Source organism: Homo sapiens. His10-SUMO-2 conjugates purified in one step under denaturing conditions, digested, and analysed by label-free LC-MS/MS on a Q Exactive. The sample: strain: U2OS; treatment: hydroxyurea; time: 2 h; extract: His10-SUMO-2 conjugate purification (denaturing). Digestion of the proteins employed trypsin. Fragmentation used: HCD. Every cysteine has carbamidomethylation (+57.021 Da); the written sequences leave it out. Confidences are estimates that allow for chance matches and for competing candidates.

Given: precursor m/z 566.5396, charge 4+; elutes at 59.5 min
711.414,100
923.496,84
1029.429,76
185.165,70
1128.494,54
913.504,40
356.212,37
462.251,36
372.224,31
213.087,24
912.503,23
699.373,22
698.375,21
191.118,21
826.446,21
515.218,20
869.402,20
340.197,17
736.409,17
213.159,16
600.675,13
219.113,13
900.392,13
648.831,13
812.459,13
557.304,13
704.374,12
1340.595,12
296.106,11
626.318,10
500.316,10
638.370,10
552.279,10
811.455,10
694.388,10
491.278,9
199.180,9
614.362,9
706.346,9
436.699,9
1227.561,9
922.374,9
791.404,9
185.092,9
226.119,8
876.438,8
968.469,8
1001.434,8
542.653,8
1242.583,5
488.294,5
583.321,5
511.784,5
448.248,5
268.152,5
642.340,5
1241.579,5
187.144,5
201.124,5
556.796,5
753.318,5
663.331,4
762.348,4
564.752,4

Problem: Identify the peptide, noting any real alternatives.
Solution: LVCYCRLFEVPDPNKPQK [confident, 99%]

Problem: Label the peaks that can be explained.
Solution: 185.165 -> a2; 213.159 -> b2; 340.197 -> int PNK; 356.212 -> y6^2; 372.224 -> y3; 462.251 -> y8^2; 500.316 -> y4; 511.784 -> y9^2; 552.279 -> int PDPNK; 614.362 -> y5; 694.388 -> y6-17; 706.346 -> b17^3; 711.414 -> y6; 826.446 -> y7; 923.496 -> y8; 1241.579 -> b9; 1242.583 -> b9 iso1

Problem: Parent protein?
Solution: IQ motif and SEC7 domain-containing protein 1 (IQSEC1, Q6DN90), residues 753 to 770.

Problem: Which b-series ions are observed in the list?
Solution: b2, b9 and b17.